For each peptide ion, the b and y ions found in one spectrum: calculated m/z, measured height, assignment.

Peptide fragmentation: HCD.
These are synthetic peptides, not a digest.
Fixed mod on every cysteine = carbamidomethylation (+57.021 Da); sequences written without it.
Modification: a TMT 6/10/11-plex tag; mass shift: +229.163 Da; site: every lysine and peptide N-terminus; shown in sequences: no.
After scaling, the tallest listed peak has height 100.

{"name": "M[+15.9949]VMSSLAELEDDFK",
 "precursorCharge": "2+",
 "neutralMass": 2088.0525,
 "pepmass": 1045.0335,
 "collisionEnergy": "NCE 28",
 "mz_values": [523.344, 638.371, 377.206, 376.276, 476.274, 995.525, 607.315, 753.398, 882.441, 1195.604, 1094.542, 894.463, 965.500, 1124.567, 1566.723, 781.379, 694.347, 1451.696, 1482.753, 1207.626, 1613.793, 1308.688, 1395.720, 1336.669, 1712.861],
 "intensity_values": [100, 51, 24, 23, 20, 20, 17, 17, 15, 14, 13, 12, 12, 10, 10, 9, 8, 7, 6, 5, 5, 4, 4, 3, 2],
 "label": ["y2", "y3", "b1", "y1", "b2", "y6", "b3", "y4", "y5", "y8", "b8", "b6", "b7", "y7", "b12", "b5", "b4", "b11", "y11", "b9", "y12", "y9", "y10", "b10", "y13"]}

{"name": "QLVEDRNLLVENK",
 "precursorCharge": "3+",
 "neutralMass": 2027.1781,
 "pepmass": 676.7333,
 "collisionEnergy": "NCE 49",
 "mz_values": [358.229, 471.313, 376.276, 570.381, 490.319, 619.361, 699.424, 814.451, 718.430, 831.514, 485.780, 542.801, 655.885, 599.343, 607.875],
 "intensity_values": [100, 66, 57, 42, 27, 22, 22, 21, 17, 11, 8, 8, 6, 4, 3],
 "label": ["b1", "b2", "y1", "b3", "y2", "y3", "b4", "b5", "y4", "y5", "b6++", "b7++", "b9++", "b8++", "y8++"]}

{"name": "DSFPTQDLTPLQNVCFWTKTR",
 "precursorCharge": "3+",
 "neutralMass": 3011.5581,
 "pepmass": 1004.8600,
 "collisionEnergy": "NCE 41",
 "mz_values": [579.298, 432.229, 1020.484, 345.197, 777.398, 175.119, 1227.651, 905.457, 920.552, 276.167, 1067.620, 1133.568, 633.424, 734.472, 889.982, 1234.615, 676.350, 1326.719, 1440.762, 534.314, 784.914, 841.456],
 "intensity_values": [100, 59, 40, 36, 17, 13, 11, 9, 7, 6, 6, 6, 5, 5, 5, 5, 4, 4, 4, 3, 3, 3],
 "label": ["b3", "b2", "b7", "b1", "b5", "y1", "y7", "b6", "y5", "y2", "y6", "b8", "y3", "y4", "y12++", "b9", "b4", "y8", "y9", "y6++", "y10++", "y11++"]}

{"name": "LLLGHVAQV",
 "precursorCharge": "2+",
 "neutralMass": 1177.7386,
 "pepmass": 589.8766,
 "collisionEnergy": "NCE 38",
 "mz_values": [382.255, 626.444, 431.789, 467.308, 763.503, 456.338, 569.422, 343.254, 246.145, 531.337, 862.571, 317.182, 933.608],
 "intensity_values": [100, 51, 23, 17, 16, 8, 8, 5, 4, 4, 4, 2, 2],
 "label": ["b5++", "b4", "b6++", "b7++", "b5", "b2", "b3", "b1", "y2", "b8++", "b6", "y3", "b7"]}

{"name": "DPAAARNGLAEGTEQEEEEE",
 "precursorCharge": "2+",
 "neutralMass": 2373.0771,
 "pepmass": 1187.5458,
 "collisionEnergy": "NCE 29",
 "mz_values": [345.197, 1114.019, 1049.498, 984.977, 920.455, 791.905, 855.934, 648.349, 1295.691, 584.324, 1015.451, 513.287, 655.361, 1079.401, 1095.611, 1166.648, 727.383, 811.462, 925.505, 1582.802, 277.103, 583.828, 676.860, 792.289, 1208.444],
 "intensity_values": [100, 29, 24, 19, 15, 9, 9, 7, 6, 5, 4, 3, 3, 3, 3, 3, 2, 2, 2, 2, 1, 1, 1, 1, 1],
 "label": ["b1", "b19++", "b18++", "b17++", "b16++", "b14++", "b15++", "b11++", "b11", "b4", "y19++", "b3", "b5", "y9", "b9", "b10", "b13++", "b6", "b7", "b14", "y2", "b10++", "b12++", "y6", "y10"]}